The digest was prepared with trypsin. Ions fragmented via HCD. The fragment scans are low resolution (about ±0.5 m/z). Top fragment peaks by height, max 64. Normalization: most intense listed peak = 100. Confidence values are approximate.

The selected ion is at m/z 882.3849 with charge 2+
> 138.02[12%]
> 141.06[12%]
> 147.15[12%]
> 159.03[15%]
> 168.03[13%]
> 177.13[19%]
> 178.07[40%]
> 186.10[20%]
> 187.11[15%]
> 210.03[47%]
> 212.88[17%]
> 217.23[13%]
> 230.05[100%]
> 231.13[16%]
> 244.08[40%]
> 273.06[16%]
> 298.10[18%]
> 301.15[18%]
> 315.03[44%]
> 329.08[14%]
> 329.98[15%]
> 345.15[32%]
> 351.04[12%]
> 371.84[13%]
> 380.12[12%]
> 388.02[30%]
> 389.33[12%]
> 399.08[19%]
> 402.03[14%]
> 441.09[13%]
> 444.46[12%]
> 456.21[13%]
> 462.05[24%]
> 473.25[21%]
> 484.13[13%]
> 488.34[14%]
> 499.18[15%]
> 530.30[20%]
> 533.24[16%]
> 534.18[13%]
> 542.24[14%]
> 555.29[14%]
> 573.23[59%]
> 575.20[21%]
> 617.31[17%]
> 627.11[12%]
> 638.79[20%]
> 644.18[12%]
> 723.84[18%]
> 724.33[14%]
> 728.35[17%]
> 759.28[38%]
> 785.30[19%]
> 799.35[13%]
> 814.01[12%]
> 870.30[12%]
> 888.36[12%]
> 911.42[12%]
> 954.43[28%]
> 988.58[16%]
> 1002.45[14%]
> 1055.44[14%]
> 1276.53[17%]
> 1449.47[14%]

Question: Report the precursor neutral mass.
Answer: 1762.755 Da. Working: subtract the proton mass 1.00728 from the m/z, then multiply by 2.

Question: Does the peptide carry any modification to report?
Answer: Modifications to report: none.

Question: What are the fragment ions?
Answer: 230.05 y2 +PN | 345.15 y3 +D | 473.25 y4 +K | 530.30 y5 +G | 617.31 y6 +S | 988.58 y9 +WGQ | 1449.47 y13 | 315.03 b3 +ADQ | 462.05 b4 +F | 533.24 b5 +A | 456.21 y4-NH3 | 728.35 y7-NH3 | 785.30 y8-NH3 | 298.10 b3-NH3 | 759.28 b7-NH3 | 1002.45 b9-NH3

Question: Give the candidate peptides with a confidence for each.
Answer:
- ADQFANEWGQSGKDPN - high

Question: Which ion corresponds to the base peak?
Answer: m/z 230.05 is labelled y2, which refers to the last 2 residues (PN), charge 1+.